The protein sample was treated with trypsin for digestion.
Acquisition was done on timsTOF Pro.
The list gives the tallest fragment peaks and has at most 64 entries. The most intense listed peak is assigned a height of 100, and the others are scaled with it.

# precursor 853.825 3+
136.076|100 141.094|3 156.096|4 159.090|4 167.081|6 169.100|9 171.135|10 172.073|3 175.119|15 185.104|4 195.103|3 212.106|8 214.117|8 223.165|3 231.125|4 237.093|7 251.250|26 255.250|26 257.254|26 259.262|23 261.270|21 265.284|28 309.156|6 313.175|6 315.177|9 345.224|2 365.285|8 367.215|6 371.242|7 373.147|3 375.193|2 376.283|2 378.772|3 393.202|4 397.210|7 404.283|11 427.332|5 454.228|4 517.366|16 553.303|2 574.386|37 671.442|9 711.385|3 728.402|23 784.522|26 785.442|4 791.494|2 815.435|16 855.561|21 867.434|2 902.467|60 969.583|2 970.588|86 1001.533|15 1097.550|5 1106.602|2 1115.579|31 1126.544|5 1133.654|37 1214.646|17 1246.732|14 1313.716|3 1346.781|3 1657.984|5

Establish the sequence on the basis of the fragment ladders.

The uncharged mass of the precursor at m/z 853.825 (3+) is 2558.453 Da.

y ladder from the C-terminus, baseline water + proton = 19.018:
y1 175.119: +156.101 = R
y3 345.224: +170.105 = a gap (could be A + V, or G + L/I, in either order)
y? 728.402: +383.178 = residues not identified by this step
y? 815.435: +87.033 = S
y? 902.467: +87.032 = S
y? 1001.533: +99.066 = V
y? 1115.579: +114.046 = N
y? 1214.646: +99.067 = V
y? 1313.716: +99.070 = V
What is left from the last y ion to MH+: 1245.74 = residues not identified by this step

b series from the N-terminal end, starting value H+ (1.007):
b1 404.283: +403.276 = V with the terminal +304.21
b2 517.366: +113.083 = L/I
b3 574.386: +57.020 = G
b4 671.442: +97.056 = P
b5 784.522: +113.080 = L/I
b6 855.561: +71.039 = A
b7 970.588: +115.027 = D
b8 1133.654: +163.066 = Y
b9 1246.732: +113.078 = L/I
b? 1657.984: +411.252 = residues not identified by this step

Sequence with mass gaps: [TMTpro]-VLGPLADYLVVNVSS<383.178><170.105>R. Read L as L or I.

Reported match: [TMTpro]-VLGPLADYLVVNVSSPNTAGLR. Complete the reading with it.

383.178: PNTA, 383.180 by calculation
170.105: GL, 170.106 by calculation
Its calculated mass is 2558.439 Da, and the precursor gives 2558.453.

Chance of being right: 0.99
Marked peaks: y1 175.12; y3 345.22; y7 728.40; y8 815.44; y9 902.47; y10 1001.53; y11 1115.58; y12 1214.65; y13 1313.72; b1 404.28; b2 517.37; b3 574.39; b4 671.44; b5 784.52; b6 855.56; b7 970.59; b8 1133.65; b9 1246.73; b13 1657.98; a1 376.28; int(VN) 214.12; int(PLAD) 397.21; immonium Y 136.08